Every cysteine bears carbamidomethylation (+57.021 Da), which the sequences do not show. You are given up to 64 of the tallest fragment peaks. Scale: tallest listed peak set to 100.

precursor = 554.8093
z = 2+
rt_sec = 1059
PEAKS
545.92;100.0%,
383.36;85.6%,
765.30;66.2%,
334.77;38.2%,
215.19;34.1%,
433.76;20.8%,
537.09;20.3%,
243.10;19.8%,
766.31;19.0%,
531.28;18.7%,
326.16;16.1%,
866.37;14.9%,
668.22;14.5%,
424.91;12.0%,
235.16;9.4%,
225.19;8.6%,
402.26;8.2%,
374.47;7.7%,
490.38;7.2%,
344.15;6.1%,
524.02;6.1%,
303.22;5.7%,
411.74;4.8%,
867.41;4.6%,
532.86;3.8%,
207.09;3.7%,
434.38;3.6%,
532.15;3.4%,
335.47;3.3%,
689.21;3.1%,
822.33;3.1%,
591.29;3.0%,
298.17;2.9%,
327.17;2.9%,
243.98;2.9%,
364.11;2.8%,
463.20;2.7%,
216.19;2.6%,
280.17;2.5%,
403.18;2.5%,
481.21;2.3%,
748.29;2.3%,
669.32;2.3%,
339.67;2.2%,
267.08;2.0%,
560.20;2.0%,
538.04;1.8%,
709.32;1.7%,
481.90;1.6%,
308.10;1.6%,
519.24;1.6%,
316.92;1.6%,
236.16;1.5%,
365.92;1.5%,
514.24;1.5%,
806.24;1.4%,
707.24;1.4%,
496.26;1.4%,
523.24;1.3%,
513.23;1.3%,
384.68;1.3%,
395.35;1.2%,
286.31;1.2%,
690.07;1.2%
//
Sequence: ELTPHEVKR, 0.99
Modified residues: none
Calculated monoisotopic mass: 1107.6037 Da
Precursor error: +0.4 ppm
Explained intensity: 81%
From protein: Ribosomal large subunit pseudouridine synthase B (rluB, P35159)
Position in protein: 224-232
Species: Bacillus subtilis
Order not shown by the fragments: K8-R9
Peak assignments: 303.22 = y2 | 402.26 = y3 | 531.28 = y4 | 668.22 = y5 | 334.77 = y5++ | 765.30 = y6 | 383.36 = y6++ | 866.37 = y7 | 433.76 = y7++ | 490.38 = y8++ | 243.10 = b2 | 344.15 = b3 | 748.29 = y6-NH3 | 424.91 = y7-H2O++ | 225.19 = b2-H2O | 326.16 = b3-H2O | 689.21 = b6-H2O | 215.19 = a2 | 545.92 = prec-H2O++ | 403.18 = y3 M+1 | 532.15 = y4 M+1 | 669.32 = y5 M+1 | 690.07 = b6-H2O M+1 | 766.31 = y6 M+1 | 867.41 = y7 M+1

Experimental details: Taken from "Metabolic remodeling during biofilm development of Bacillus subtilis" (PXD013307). The sample was sourced from Bacillus subtilis subsp. subtilis NCIB 3610 = ATCC 6051 = DSM 10. Proteins were digested with trypsin. Precursors were fragmented using HCD. Fragment m/z values are accurate only to about 0.5.